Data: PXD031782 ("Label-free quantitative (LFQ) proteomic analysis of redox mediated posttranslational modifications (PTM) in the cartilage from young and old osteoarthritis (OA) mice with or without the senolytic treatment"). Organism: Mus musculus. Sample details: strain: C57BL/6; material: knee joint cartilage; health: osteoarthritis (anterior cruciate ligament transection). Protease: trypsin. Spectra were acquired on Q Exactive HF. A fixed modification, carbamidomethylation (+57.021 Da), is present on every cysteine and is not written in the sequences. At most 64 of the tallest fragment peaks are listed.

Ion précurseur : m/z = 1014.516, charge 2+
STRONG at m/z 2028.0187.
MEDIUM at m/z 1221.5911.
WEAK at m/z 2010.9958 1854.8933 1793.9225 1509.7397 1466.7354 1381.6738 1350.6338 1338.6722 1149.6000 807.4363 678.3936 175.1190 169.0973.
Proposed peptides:
- AYPAVGAPIPFDEILYNR with a sodium ion in place of a proton (+21.982 Da) (unlocalised), probability 40%
- other, probability 60%
Neutral mass: 2027.017 Da
Assigned peaks: y1 175.1190, y5 678.3936, y6 807.4363, y16 1793.9225, b12 1221.5911, b13 1350.6338, y11-NH3 1381.6738, y13-NH3 1509.7397, prec 2028.0187